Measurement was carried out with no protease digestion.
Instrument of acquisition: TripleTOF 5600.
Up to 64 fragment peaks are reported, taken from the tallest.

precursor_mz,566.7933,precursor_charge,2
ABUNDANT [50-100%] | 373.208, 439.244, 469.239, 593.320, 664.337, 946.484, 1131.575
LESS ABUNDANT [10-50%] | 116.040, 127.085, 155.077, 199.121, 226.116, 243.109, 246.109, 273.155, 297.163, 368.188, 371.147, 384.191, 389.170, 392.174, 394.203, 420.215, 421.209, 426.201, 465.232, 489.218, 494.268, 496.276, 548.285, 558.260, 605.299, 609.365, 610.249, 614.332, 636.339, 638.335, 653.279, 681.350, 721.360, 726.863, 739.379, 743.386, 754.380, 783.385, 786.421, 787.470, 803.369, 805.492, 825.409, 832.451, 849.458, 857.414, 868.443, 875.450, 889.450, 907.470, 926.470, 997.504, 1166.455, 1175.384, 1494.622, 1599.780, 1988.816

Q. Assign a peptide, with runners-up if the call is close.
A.
#1 GPAPAAGAAPAGGPA (confidence 99%)

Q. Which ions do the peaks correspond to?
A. a2 = 127.09 | b2 = 155.08 | b3 = 226.12 | PAAGA internal = 368.19 | b5 = 394.20 | b6 = 465.23 | y6 = 469.24 | p-NH3^2 = 558.26 | b8 = 593.32 | a9 = 636.34 | b9 = 664.34 | y10 = 739.38 | b10-H2O = 743.39 | b11 = 832.45 | b12 = 889.45 | y12 = 907.47 | b13 = 946.48

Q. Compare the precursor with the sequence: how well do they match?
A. Computed m/z 566.7909, giving +4.2 ppm error.